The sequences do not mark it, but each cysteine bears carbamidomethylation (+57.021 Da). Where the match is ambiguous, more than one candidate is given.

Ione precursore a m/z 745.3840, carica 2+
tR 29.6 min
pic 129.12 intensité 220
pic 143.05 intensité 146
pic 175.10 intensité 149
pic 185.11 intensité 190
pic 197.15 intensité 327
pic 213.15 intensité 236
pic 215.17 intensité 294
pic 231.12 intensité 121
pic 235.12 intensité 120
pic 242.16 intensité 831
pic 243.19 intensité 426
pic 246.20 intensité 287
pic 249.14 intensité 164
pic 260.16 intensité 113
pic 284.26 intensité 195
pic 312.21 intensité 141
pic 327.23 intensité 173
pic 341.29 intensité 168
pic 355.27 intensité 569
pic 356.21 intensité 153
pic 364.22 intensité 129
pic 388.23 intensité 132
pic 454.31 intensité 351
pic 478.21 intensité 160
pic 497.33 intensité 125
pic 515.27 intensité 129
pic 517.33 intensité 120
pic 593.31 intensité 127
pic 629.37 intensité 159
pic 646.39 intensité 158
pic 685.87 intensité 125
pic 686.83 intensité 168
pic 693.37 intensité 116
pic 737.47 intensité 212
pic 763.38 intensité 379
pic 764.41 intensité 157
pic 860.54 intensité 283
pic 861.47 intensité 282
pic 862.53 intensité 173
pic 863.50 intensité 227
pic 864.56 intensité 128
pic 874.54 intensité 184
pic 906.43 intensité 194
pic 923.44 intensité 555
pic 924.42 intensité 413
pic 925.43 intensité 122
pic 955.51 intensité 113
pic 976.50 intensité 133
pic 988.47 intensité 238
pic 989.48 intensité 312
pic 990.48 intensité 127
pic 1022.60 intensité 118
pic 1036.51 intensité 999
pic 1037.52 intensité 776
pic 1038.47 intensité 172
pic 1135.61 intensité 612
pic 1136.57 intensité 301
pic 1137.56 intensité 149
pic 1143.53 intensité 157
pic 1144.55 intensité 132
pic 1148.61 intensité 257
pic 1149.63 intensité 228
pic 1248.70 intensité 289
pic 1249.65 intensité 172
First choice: ELVCQTIEEQLK (very likely, 90%); alternatively AAVLVICGIDDSEK (long shot, 5%)
Chemical formula: C63H108N16O23S
Matched intensity: 20%
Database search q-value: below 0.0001
Source protein: DNA polymerase II small subunit (polB, A9A4Z3)
Residues: 275-286
Protein's organism: Nitrosopumilus maritimus
Fragment annotation, assuming the first:
pic 129.12 intensité 220 = y1-H2O
pic 143.05 intensité 146 = n/a
pic 175.10 intensité 149 = n/a
pic 185.11 intensité 190 = n/a
pic 197.15 intensité 327 = n/a
pic 213.15 intensité 236 = n/a
pic 215.17 intensité 294 = a2
pic 231.12 intensité 121 = n/a
pic 235.12 intensité 120 = n/a
pic 242.16 intensité 831 = y2-H2O
pic 243.19 intensité 426 = n/a
pic 246.20 intensité 287 = n/a
pic 249.14 intensité 164 = n/a
pic 260.16 intensité 113 = y2
pic 284.26 intensité 195 = n/a
pic 312.21 intensité 141 = n/a
pic 327.23 intensité 173 = n/a
pic 341.29 intensité 168 = n/a
pic 355.27 intensité 569 = n/a
pic 356.21 intensité 153 = n/a
pic 364.22 intensité 129 = n/a
pic 388.23 intensité 132 = y3
pic 454.31 intensité 351 = n/a
pic 478.21 intensité 160 = n/a
pic 497.33 intensité 125 = n/a
pic 515.27 intensité 129 = n/a
pic 517.33 intensité 120 = y4
pic 593.31 intensité 127 = n/a
pic 629.37 intensité 159 = y5-NH3
pic 646.39 intensité 158 = y5
pic 685.87 intensité 125 = n/a
pic 686.83 intensité 168 = n/a
pic 693.37 intensité 116 = n/a
pic 737.47 intensité 212 = n/a
pic 763.38 intensité 379 = n/a
pic 764.41 intensité 157 = n/a
pic 860.54 intensité 283 = y7
pic 861.47 intensité 282 = n/a
pic 862.53 intensité 173 = n/a
pic 863.50 intensité 227 = n/a
pic 864.56 intensité 128 = n/a
pic 874.54 intensité 184 = n/a
pic 906.43 intensité 194 = n/a
pic 923.44 intensité 555 = n/a
pic 924.42 intensité 413 = n/a
pic 925.43 intensité 122 = n/a
pic 955.51 intensité 113 = b8-H2O
pic 976.50 intensité 133 = n/a
pic 988.47 intensité 238 = y8
pic 989.48 intensité 312 = n/a
pic 990.48 intensité 127 = n/a
pic 1022.60 intensité 118 = n/a
pic 1036.51 intensité 999 = n/a
pic 1037.52 intensité 776 = n/a
pic 1038.47 intensité 172 = n/a
pic 1135.61 intensité 612 = n/a
pic 1136.57 intensité 301 = n/a
pic 1137.56 intensité 149 = n/a
pic 1143.53 intensité 157 = n/a
pic 1144.55 intensité 132 = n/a
pic 1148.61 intensité 257 = y9
pic 1149.63 intensité 228 = y9 M+1
pic 1248.70 intensité 289 = n/a
pic 1249.65 intensité 172 = n/a

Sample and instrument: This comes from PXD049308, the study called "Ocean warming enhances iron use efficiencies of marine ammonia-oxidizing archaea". The sample under study is from Nitrosopumilus maritimus SCM1. Conditions of this sample: strain: SCM1; material: whole cells; medium: trace metal clean medium with 1 mM ammonia. The peptides result from digestion with trypsin. Data acquired on Orbitrap Fusion. Fragment m/z values are accurate only to about 0.5.